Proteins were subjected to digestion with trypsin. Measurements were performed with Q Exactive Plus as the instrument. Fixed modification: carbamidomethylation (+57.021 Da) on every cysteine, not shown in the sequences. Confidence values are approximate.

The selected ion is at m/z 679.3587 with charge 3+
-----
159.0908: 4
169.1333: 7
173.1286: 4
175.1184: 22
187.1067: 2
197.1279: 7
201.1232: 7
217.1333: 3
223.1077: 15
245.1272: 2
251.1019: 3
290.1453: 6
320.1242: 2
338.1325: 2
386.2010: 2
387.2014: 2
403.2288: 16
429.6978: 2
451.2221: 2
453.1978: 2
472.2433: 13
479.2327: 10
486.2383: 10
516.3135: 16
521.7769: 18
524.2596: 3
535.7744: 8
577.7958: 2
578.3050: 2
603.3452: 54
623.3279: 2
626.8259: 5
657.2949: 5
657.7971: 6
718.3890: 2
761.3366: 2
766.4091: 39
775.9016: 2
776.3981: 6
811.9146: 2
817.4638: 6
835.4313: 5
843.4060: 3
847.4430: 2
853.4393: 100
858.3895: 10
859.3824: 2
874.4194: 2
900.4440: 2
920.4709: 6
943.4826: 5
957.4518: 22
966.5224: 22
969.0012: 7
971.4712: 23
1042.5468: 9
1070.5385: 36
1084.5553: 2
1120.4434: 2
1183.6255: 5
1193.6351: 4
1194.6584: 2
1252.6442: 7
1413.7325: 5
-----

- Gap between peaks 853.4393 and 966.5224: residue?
  Difference 113.0831, in line with leucine or isoleucine (L/I) (residue mass 113.0841).

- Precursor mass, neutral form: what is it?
  2035.054 Da [(m/z − 1.00728) × 3].

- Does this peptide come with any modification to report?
  None to report.

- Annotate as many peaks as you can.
  y1 175.1184, y2 290.1453, y3 403.2288, y4 516.3135, y5 603.3452, y6 766.4091, y7 853.4393, y8 966.5224, y13 1413.7325, y14(2+) 775.9016, y17(2+) 920.4709, y18(2+) 969.0012, b2 197.1279, b6 623.3279, b8 843.4060, b10 957.4518, b10(2+) 479.2327, b11 1070.5385, b11(2+) 535.7744, b12 1183.6255, y3-17 386.2010, y7-18 835.4313, b13-18 1252.6442, b13-18(2+) 626.8259, a2 169.1333, a11 1042.5468, internal IS-28 173.1286, internal IS 201.1232, internal PF-28 217.1333, internal SY-28 223.1077, internal PF 245.1272, internal SY 251.1019, internal SYS-18 320.1242, internal SYS 338.1325, internal PFAA 387.2014, internal PFAAH 524.2596

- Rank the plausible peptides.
  VPFAAHGYGGLISYSILDR
ID confidence: firm, 99%

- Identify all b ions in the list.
  b2, b6, b8, b10, b11 and b12.